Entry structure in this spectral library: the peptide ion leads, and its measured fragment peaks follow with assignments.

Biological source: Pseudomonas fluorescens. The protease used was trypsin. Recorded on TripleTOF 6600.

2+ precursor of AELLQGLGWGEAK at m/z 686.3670
86.10=9 L/I immonium
102.06=1
129.10=2 y1-H2O
130.08=2
136.08=1
147.11=1 y1
159.08=2
171.10=1
173.09=1 a2
175.12=1
185.09=1
187.08=1
201.09=2 b2
203.10=12
215.14=1
231.10=16
260.20=2
314.17=6 b3
344.18=2
427.25=2 b4
428.26=1
439.25=1
442.28=2
445.23=1
473.22=2
515.28=1
517.94=1
529.23=1
529.37=1
530.21=1
543.28=1
553.29=1
555.32=4 b5
556.31=1
557.28=1
572.31=2
590.29=3 y5
594.33=1 b6-H2O
607.33=1
610.69=2
612.32=2
646.35=2
647.32=11 y6
655.32=2
668.35=2
682.41=3
684.43=5
684.70=4
707.35=2
750.42=2
755.42=2
765.92=2
777.39=2
793.40=2
794.45=22
802.41=2
807.43=1
814.45=2
816.41=2
817.42=31 y8
821.46=2
822.45=5
858.45=2
858.97=38
867.50=2
886.52=4
897.50=1
915.51=100
927.47=3 y9-H2O
928.45=6 y9-NH3
938.54=2
945.48=14 y9
951.50=1 b9-NH3
953.50=2
955.51=1
968.54=1
973.48=1
981.52=1
983.52=1
999.50=2
1001.52=3
1014.61=1
1023.57=1
1025.53=1 b10
1028.56=1
1030.54=1
1054.54=4
1058.57=6 y10
1140.58=1
1165.61=1
1171.63=2
1171.65=1 y11
1173.65=1
1174.64=3
1188.56=1
1254.68=1
1287.73=2
1371.73=86 precursor
1698.91=3
1841.95=3
Reliability: firm

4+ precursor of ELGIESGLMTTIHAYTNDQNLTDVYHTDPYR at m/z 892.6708
86.10=51 L/I immonium
120.08=5
130.10=5
143.12=18
175.12=6 y1
197.13=6
201.10=7
215.14=39 a2
225.12=9 b2-H2O
243.13=15 b2
282.15=6 b3-H2O
300.16=8 b3
367.23=25
371.17=5
385.24=9 a4
395.23=11 b4-H2O
408.19=8
413.24=7 b4
435.24=62 y3
518.23=5
524.28=11 b5-H2O
543.28=6
550.26=5 y4
584.30=7
590.30=6
611.31=9 b6-H2O
640.35=8
651.31=13 y5
657.32=5
674.34=5
684.33=5
686.34=8 b7
700.37=5
703.33=5
731.37=7
732.36=19
758.40=6
766.41=5
770.39=9
774.45=6
775.39=5
779.38=5
788.37=29 y6
801.39=5
824.42=5
825.41=6
829.47=9
835.41=6
844.45=11
884.44=9
888.44=7
889.42=10
894.46=35
931.49=14
951.44=26 y7
959.49=5
986.52=6
988.49=5
1009.49=13 y26³⁺
1041.52=13
1044.57=8
1045.59=12
1046.54=13
1050.49=12 y8
1065.48=6
1070.56=6
1072.58=11
1094.54=5
1105.52=12
1109.52=7
1120.55=7
1129.55=6
1131.61=5
1145.54=5
1147.59=8
1156.66=5
1165.53=10 y9
1170.57=5
1182.62=6
1188.62=31
1220.63=7
1266.57=53 y10
1319.64=17 y22²⁺
1338.65=5
1352.63=5
1361.62=7
1376.68=26
1385.67=7
1413.72=7
1483.75=7
1493.71=7 y12
1523.76=14
1788.89=18
1983.08=7
2222.15=8
2323.05=16 y19
2939.37=29 y25
3027.42=19
3155.43=100 y27
3569.66=17
Reliability: firm